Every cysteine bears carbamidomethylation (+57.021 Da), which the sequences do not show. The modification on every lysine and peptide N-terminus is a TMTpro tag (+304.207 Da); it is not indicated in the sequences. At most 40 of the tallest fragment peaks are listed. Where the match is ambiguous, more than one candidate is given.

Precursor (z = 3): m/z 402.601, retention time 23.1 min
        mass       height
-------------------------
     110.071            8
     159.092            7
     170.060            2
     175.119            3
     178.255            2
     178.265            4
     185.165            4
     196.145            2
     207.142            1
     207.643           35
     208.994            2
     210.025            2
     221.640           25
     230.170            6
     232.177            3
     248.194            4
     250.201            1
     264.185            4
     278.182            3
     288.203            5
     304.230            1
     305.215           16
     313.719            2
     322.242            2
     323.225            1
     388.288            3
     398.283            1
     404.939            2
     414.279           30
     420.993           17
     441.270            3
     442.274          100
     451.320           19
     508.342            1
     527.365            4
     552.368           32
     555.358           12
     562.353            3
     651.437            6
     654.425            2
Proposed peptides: unidentified
Neutral mass: 1204.781 Da

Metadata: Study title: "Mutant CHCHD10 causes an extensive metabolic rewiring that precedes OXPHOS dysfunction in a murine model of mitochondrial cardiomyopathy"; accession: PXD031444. Sample organism: Mus musculus. Sample details: material: heart. Proteolysis: trypsin. Instrument: Orbitrap Fusion Lumos (fragmentation by HCD).